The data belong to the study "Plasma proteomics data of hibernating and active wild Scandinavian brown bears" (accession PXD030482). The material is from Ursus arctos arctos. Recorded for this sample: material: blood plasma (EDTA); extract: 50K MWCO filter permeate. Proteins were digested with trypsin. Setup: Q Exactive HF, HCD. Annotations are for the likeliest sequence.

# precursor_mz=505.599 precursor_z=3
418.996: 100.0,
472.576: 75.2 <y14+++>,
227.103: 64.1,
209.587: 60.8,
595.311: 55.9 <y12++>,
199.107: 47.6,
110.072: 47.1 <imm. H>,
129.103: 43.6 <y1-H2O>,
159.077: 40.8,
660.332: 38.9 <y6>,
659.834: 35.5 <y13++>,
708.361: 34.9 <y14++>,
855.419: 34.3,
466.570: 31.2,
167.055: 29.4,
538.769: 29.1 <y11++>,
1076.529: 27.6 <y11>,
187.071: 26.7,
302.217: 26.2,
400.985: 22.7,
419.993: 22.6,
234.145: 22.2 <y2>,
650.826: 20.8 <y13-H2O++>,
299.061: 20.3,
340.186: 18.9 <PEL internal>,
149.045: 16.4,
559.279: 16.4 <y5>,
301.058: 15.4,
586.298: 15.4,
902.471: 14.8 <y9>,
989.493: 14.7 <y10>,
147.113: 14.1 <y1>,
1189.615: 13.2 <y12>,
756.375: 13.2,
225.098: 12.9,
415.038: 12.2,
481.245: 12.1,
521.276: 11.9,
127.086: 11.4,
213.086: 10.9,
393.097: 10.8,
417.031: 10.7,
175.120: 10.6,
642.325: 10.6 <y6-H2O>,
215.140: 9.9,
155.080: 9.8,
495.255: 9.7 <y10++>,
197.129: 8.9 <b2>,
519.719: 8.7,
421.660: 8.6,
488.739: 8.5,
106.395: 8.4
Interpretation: VPELSSGGKTSTHSK (confidence 99%)
Mods: none; Molecular formula: C63H107N19O24; Observed mass: 1513.775 Da; Residues the ladder does not order: G7-K9, S11-H13